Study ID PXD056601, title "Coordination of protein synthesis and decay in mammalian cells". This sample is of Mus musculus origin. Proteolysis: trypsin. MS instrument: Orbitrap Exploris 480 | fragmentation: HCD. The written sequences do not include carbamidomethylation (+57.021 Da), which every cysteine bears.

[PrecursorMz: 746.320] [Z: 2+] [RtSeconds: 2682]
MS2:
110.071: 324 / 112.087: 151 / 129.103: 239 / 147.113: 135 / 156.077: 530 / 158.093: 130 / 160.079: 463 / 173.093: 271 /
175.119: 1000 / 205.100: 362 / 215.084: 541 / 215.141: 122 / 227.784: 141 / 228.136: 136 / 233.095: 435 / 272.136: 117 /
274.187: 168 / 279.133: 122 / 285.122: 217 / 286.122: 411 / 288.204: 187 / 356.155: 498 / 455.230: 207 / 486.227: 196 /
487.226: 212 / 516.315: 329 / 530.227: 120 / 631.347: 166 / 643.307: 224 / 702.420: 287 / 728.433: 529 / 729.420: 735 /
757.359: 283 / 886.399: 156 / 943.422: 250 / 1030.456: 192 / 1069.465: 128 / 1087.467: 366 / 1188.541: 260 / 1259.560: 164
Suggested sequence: MTATGSGENSTVAEH (prob. 0.99)
Elemental formula: C58H94N18O26S; Theoretical neutral mass: 1490.6307 Da; Intensity explained: 51%; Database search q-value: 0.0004; Protein: COP9 signalosome complex subunit 6 (Cops6, O88545); Position in protein: 203-217; Precursor neutral mass: 1490.625 Da; Peptide ends: one end was not made by the enzyme; Residues the ladder does not order: M1-T2, S10-T11
Annotated peaks:
imm. H: 110.071
y1: 156.077
TA internal: 173.093
a2: 205.100
b2-H2O: 215.084
b2: 233.095
y2: 285.122
b3-H2O: 286.122
y3: 356.155
y4: 455.230
y6: 643.307
y7: 757.359
y8: 886.399
y9: 943.422
y10: 1030.456
y11-H2O: 1069.465
y11: 1087.467
y12: 1188.541
y13: 1259.560